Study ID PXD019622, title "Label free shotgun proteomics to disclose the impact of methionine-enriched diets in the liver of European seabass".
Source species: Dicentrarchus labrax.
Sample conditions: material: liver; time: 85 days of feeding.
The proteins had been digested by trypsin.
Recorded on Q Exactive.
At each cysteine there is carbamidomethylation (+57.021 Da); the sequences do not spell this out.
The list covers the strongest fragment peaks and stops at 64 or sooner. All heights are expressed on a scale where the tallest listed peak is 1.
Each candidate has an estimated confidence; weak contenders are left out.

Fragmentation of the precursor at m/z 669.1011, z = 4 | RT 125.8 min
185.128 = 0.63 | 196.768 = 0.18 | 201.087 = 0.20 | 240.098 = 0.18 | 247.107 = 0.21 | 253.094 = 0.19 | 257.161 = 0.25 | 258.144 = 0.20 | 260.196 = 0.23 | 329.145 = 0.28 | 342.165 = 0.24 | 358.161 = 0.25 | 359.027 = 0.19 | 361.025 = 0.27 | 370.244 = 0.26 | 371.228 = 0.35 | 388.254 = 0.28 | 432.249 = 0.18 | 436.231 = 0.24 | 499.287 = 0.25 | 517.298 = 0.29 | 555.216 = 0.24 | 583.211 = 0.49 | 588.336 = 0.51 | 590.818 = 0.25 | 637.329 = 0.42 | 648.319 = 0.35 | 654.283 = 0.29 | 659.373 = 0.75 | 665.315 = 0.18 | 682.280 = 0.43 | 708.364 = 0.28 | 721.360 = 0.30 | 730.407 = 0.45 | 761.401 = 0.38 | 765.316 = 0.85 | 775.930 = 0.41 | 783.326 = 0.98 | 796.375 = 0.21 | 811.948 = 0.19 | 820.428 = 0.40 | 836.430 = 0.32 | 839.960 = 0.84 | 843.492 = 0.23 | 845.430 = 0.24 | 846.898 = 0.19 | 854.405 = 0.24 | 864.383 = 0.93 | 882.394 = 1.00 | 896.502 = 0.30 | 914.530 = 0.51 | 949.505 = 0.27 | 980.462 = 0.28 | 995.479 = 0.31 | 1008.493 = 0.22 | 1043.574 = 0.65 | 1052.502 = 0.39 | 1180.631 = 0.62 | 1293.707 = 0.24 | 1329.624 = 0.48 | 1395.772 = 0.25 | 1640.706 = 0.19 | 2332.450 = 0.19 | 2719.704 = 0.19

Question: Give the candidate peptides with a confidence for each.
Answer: TNDDHVTVIGAGVTLHEALAAAEQLK
How sure: secure

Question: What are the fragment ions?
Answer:
- int AL, 185.128
- int EA, 201.087
- int DH, 253.094
- int GVT, 258.144
- y_2+, 260.196
- int AEQ, 329.145
- y_3-H2O+, 370.244
- y_3-NH3+, 371.228
- y_3+, 388.254
- y_4-H2O+, 499.287
- y_4+, 517.298
- a_5+, 555.216
- b_5+, 583.211
- y_5+, 588.336
- y_11++, 590.818
- a_6+, 654.283
- y_6+, 659.373
- b_6+, 682.280
- y_7+, 730.407
- b_7-H2O+, 765.316
- y_15++, 775.930
- b_7+, 783.326
- y_17++, 839.960
- y_8+, 843.492
- a_8+, 854.405
- b_8-H2O+, 864.383
- b_8+, 882.394
- y_18++, 896.502
- y_9+, 914.530
- b_9+, 995.479
- y_10+, 1043.574
- b_10+, 1052.502
- y_11+, 1180.631
- y_12+, 1293.707

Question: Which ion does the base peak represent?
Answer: m/z 882.394 is identified as b_8+, representing the first 8 residues (TNDDHVTV), charge 1+.